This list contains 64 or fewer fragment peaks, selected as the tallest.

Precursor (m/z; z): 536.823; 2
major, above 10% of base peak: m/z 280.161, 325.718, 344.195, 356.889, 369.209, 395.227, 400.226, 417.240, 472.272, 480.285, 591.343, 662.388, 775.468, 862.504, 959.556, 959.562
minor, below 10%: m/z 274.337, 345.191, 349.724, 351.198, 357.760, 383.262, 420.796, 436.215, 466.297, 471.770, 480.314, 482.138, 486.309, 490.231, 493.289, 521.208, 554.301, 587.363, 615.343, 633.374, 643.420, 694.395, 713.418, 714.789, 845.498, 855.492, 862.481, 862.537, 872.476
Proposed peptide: IPSLAPVFTK
Confidence: confident, 99%
Mods: none
Elemental formula: C52H85N11O13
Theoretical neutral mass: 1071.6328 Da
Matched intensity: 54%
Cleavages seen: 6 of 9
Organism: Flavobacterium johnsoniae
Observed mass: 1071.631 Da
Residues whose order the peaks leave open: P6-V7, F8-K10
Peaks accounted for:
b3-H2O: 280.16
internal PVF: 344.20
y3: 395.23
y9-NH3++: 471.77
y9++: 480.29
y5: 591.34
y6: 662.39
y7: 775.47
y8: 862.50
y9: 959.56

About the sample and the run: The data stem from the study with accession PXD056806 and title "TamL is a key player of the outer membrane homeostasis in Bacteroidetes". Biological source: Flavobacterium johnsoniae. Recorded for this sample: medium: CYE medium. Proteins were cut into peptides with trypsin. The data come from timsTOF Pro.